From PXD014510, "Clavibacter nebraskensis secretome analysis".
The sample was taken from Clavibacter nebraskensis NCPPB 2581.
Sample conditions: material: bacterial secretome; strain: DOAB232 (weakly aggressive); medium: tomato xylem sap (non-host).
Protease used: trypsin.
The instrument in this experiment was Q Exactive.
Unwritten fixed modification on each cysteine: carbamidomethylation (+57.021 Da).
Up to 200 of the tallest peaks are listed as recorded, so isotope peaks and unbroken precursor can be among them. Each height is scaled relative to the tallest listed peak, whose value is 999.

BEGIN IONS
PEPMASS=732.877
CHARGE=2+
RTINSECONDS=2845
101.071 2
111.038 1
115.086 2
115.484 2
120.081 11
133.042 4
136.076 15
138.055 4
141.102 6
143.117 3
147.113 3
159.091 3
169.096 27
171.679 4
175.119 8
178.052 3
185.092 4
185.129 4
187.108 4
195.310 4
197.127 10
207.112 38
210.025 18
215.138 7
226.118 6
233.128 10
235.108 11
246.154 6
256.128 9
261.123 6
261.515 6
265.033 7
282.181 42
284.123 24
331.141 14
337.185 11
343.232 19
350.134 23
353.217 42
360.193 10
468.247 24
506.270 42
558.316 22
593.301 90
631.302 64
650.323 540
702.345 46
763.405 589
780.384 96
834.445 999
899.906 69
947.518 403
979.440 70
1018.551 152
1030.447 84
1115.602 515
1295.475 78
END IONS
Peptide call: SFDPALAIGSPYAR [almost certain]
Modifications: none
Formula: C67H101N17O20
Theoretical neutral mass: 1463.7409 Da
Matched intensity: 87%
Bond coverage: 11 of 13
Source protein: Peptide ABC transporter, substrate-binding lipoprotein (bldKB, A0AAI8ZGW7)
Position in protein: 131-144
Order not shown by the fragments: S1-F2, P11-Y12
Marked peaks: 834.45: y8 | 763.41: y7 | 650.32: y6 | 1115.60: y11 | 947.52: y9 | 1018.55: y10 | 593.30: y5 | 631.30: b6 | 702.35: b7 | 506.27: y4 | 282.18: PAL internal | 353.22: PALA internal | 207.11: a2 | 169.10: PA internal | 284.12: DPA internal | 350.13: b3 | 558.32: y11^2 | 136.08: imm Y | 235.11: b2 | 120.08: imm F | 233.13: PY-CO internal | 175.12: y1 | 261.12: PY internal | 141.10: PA-CO internal | 246.15: y2 | 185.09: SP internal | 185.13: AL internal